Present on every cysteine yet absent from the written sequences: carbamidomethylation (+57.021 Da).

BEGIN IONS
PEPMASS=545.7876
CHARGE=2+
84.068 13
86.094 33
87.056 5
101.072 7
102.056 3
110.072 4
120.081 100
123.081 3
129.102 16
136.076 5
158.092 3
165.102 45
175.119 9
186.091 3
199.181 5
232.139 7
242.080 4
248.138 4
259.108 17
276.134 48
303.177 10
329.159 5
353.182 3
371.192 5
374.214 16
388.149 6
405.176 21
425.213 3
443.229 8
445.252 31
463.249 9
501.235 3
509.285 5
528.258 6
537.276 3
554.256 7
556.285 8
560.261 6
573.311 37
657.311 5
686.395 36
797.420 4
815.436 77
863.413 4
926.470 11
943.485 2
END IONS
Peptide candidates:
1. FQELQAAAGR, confident
Modifications: none
Elemental formula: C47H75N15O15
Calculated mass: 1089.5567 Da
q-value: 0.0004
Stretches of unproven order: none
Labelled peaks:
  120.081 Imm-F
  815.436 y8
  276.134 b2
  573.311 y6
  686.395 y7
  445.252 y5
  405.176 b3
  259.108 b2-NH3
  374.214 y4
  926.470 y9-NH3
  303.177 y3
  463.249 y9-H2O++
  175.119 y1
  556.285 y6-NH3
  232.139 y2
  101.072 Imm-Q
  388.149 b3-NH3
  371.192 internal-QEL
  797.420 y8-H2O
  248.138 a2
  353.182 internal-QEL-H2O
  158.092 y1-NH3
  501.235 b4-NH3
  102.056 Imm-E
  537.276 precursor-NH3++
  943.485 y9

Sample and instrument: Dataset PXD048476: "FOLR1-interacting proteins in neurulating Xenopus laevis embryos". Organism: Xenopus laevis. The proteins had been digested by trypsin. Mass spectrometer: Q Exactive.